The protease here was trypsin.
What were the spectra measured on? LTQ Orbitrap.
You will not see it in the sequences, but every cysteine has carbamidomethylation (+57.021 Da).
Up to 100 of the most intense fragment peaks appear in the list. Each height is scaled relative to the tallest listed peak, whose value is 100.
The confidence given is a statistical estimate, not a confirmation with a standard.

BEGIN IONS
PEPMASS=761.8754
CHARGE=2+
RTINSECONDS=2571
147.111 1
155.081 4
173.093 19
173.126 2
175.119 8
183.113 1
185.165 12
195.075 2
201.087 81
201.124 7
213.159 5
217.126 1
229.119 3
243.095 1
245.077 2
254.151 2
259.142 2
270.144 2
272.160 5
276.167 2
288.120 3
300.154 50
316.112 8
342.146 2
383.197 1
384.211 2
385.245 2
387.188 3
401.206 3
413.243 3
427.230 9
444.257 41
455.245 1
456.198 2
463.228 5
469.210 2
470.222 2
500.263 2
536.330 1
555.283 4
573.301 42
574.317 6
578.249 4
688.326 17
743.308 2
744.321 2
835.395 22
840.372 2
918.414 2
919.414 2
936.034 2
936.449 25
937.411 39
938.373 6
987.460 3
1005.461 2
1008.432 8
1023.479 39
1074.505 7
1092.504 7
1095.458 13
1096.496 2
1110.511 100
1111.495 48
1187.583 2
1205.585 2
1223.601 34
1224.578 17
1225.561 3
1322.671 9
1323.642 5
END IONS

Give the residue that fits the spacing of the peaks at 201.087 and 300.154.
The gap is 99.067, which matches valine (V), residue mass 99.068.

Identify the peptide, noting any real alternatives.
* AEVISSTFDEPATR, 0.99

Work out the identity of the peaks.
173.09	a2
175.12	y1
183.11	IS-H2O internal
185.17	VI-CO internal
201.09	b2
201.12	IS internal
213.16	VI internal
229.12	EV internal
245.08	DE internal
259.14	y2-NH3
270.14	PAT internal
272.16	a3
276.17	y2
300.15	b3
385.25	a4
413.24	b4
427.23	y4-NH3
444.26	y4
555.28	y5-H2O
573.30	y5
688.33	y6
835.40	y7
919.41	y8-NH3
936.45	y8
1005.46	y9-H2O
1023.48	y9
1092.50	y10-H2O
1110.51	y10
1205.59	y11-H2O
1223.60	y11
1322.67	y12

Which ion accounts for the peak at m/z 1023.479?
Peak m/z 1023.479 -> y9: the last 9 residues (STFDEPATR), charge 1+.

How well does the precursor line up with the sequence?
Calculated m/z 761.8728 implies an error of +3.4 ppm.

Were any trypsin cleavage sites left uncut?
Missed cleavages: none.

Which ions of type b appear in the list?
b2, b3 and b4.